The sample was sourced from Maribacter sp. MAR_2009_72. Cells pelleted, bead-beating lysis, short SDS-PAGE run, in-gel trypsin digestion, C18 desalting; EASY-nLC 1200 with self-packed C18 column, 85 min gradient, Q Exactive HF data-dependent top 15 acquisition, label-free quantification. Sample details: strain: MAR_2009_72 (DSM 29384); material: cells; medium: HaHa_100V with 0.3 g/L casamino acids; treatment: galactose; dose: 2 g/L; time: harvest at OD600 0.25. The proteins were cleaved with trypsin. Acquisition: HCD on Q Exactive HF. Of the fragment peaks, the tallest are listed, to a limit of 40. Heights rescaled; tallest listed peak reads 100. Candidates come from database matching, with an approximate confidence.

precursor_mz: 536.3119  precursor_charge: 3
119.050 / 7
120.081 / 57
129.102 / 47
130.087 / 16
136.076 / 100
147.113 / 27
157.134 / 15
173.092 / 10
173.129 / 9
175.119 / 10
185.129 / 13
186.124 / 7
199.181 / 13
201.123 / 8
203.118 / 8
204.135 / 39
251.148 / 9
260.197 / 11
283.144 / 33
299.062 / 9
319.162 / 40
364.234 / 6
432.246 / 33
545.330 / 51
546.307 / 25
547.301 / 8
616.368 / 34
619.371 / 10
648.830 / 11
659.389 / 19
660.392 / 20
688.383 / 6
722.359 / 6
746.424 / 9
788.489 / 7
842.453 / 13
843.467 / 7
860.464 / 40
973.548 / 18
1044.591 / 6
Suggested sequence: EALIHISNLALIDGK
Chance of being right: 0.90
Formula: C72H123N19O22
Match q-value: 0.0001
Stretches of unproven order: E1-L9
What each peak is:
129.102: y1-H2O
130.087: y1-NH3
147.113: y1
157.134: int. AL-CO
173.092: a2
173.129: int. IS-CO
185.129: int. AL
186.124: y2-H2O
201.123: int. IS
204.135: y2
251.148: int. IH
319.162: y3
364.234: int. LIH
432.246: y4
545.330: y5
546.307: b5-H2O
616.368: y6
659.389: b6-H2O
746.424: b7-H2O
860.464: b8-H2O
973.548: b9-H2O
1044.591: b10-H2O